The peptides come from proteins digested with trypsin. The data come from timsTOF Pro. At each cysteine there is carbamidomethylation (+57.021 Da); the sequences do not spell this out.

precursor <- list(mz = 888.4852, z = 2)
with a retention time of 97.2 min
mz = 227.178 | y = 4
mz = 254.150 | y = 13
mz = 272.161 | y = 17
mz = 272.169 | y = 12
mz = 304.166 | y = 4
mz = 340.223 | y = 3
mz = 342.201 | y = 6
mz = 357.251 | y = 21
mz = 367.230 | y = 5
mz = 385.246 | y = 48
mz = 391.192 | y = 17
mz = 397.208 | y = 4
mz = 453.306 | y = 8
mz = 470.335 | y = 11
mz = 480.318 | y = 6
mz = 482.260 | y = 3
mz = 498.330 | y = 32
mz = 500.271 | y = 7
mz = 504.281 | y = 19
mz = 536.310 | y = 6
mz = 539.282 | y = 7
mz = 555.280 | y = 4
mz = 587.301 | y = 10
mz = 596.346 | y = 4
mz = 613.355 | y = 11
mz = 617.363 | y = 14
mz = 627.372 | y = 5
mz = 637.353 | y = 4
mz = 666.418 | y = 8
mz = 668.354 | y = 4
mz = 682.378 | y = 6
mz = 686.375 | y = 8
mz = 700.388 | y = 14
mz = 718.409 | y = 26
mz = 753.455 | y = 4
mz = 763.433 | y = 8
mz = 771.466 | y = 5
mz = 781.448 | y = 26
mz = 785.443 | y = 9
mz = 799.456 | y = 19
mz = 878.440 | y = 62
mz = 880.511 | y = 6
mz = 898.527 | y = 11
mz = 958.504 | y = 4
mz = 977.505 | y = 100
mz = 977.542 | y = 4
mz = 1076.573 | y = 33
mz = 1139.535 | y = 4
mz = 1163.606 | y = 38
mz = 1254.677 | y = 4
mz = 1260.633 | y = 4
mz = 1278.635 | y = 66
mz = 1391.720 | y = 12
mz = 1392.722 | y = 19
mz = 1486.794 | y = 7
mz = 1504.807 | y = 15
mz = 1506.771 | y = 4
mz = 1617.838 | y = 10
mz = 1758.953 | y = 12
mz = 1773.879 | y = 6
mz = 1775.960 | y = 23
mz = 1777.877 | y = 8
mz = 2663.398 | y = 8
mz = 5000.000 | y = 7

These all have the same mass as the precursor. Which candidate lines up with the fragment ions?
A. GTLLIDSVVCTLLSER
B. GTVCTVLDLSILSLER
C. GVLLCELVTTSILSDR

GTLLIDSVVCTLLSER, candidate A. Matching the b and y ions to the spectrum gives 19 for A, 3 for B and 2 for C.

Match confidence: 99%
What each peak is:
304.166,y(2) +ER
391.192,y(3) +S
504.281,y(4) +L
617.363,y(5) +L
718.409,y(6) +T
878.440,y(7) +C
977.505,y(8) +V
1076.573,y(9) +V
1163.606,y(10) +S
1278.635,y(11) +D
1391.720,y(12) +I
1504.807,y(13) +L
272.161,b(3) +GTL
385.246,b(4) +L
498.330,b(5) +I
613.355,b(6) +D
700.388,b(7) +S
799.456,b(8) +V
898.527,b(9) +V
1260.633,y(11)-H2O
1486.794,y(13)-H2O
254.150,b(3)-H2O
367.230,b(4)-H2O
480.318,b(5)-H2O
682.378,b(7)-H2O
781.448,b(8)-H2O
880.511,b(9)-H2O
1254.677,b(12)-H2O
357.251,a(4)
470.335,a(5)
771.466,a(8)
1775.960,prec
342.201,int(LID)
1392.722,y(12) 13C